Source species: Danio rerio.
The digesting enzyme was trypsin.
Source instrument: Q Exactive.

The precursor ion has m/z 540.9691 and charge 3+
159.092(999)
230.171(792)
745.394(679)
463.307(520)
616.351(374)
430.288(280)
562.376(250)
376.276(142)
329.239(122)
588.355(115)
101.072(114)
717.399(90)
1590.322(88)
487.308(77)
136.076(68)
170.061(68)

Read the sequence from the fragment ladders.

The precursor appears at m/z 540.9691 with charge 3+; its neutral mass is 1619.885 Da.

Take water plus a proton (19.018) as the start and read the y series from the C-terminus:
y1 376.276: +357.258 = K(+229.16)
y2 463.307: +87.031 = S
y3 562.376: +99.069 = V
Remainder from the last y ion to MH+: 1058.52 = residues left unassigned

b ions, from the N-terminus, starting at a proton (1.007):
b1 329.239: +328.232 = V with the terminal +229.16
b2 430.288: +101.049 = T
b3 487.308: +57.020 = G
b4 616.351: +129.043 = E
b5 745.394: +129.043 = E

From b 745.394, y 562.376 and the neutral mass: 314.13 = a mass that would fit Q + W

That gives (+229.16)-VTGEE{314.13}VSK(+229.16); these steps do not settle the rest.

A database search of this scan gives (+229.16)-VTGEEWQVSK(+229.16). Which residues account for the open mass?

Gap 314.13 -> WQ (314.138)
Calculated mass 1619.892 Da; observed 1619.885 Da.

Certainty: very strong
Fragment ions:
376.276,y1 +K(+229.16)
463.307,y2 +S
562.376,y3 +V
329.239,b1 +(+229.16)-V
430.288,b2 +T
487.308,b3 +G
616.351,b4 +E
745.394,b5 +E
588.355,a4
717.399,a5
101.072,immonium Q
159.092,immonium W
230.171,intact tag